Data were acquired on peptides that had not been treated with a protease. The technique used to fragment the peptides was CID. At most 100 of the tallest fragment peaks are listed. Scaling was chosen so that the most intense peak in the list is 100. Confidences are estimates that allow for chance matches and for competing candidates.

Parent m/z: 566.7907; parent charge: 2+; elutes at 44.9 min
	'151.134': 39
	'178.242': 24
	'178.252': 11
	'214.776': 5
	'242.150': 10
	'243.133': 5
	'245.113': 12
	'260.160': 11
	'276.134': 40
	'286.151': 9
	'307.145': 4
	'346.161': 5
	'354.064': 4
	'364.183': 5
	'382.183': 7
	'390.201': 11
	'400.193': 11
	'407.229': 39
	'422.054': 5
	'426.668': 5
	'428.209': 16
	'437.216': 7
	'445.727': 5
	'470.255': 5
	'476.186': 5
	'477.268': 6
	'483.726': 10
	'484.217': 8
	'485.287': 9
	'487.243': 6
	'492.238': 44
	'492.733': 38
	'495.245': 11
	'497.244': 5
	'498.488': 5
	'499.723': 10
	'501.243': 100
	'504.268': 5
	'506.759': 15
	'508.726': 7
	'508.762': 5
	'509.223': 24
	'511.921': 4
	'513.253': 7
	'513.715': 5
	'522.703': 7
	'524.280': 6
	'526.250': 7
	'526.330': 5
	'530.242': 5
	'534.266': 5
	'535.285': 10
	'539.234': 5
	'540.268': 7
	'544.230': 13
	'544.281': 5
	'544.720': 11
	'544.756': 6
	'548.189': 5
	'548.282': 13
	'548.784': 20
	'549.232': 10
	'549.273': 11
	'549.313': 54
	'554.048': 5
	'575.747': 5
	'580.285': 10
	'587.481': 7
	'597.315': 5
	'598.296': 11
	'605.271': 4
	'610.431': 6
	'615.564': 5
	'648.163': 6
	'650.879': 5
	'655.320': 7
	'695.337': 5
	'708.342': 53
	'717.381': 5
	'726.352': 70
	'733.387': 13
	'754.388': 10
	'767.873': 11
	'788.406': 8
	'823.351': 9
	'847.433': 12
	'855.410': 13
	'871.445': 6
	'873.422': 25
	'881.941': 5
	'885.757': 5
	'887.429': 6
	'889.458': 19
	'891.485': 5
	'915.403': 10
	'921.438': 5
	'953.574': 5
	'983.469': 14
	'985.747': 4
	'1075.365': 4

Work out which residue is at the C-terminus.
It is leucine or isoleucine (L/I).

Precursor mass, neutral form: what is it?
Subtract 1.00728 from the m/z and multiply the result by 2: 1131.567 Da.

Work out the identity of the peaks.
y2+ +QL	260.16
y3+ +F	407.23
y4+ +Q	535.29
y6+ +PT	733.39
y7+ +N	847.43
b2+ +ER	286.15
b3+ +N	400.19
b4+ +P	497.24
b5+ +T	598.30
b6+ +Q	726.35
b7+ +F	873.42
b7++	437.22
b8++ +Q	501.24
y2-H2O+	242.15
y2-NH3+	243.13
y3-NH3+	390.20
b3-H2O+	382.18
b5-H2O+	580.29
b6-H2O+	708.34
b7-H2O+	855.41
b7-H2O++	428.21
b8-H2O+	983.47
b8-H2O++	492.24
b8-NH3++	492.73
int QF	276.13

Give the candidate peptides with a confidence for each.
ERNPTQFQL, probability 99%

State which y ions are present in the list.
y2, y3, y4, y6 and y7.

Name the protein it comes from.
PHD finger protein 12 (PHF12, Q96QT6), residues 219 to 227.

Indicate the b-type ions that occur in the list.
b2, b3, b4, b5, b6, b7 and b8.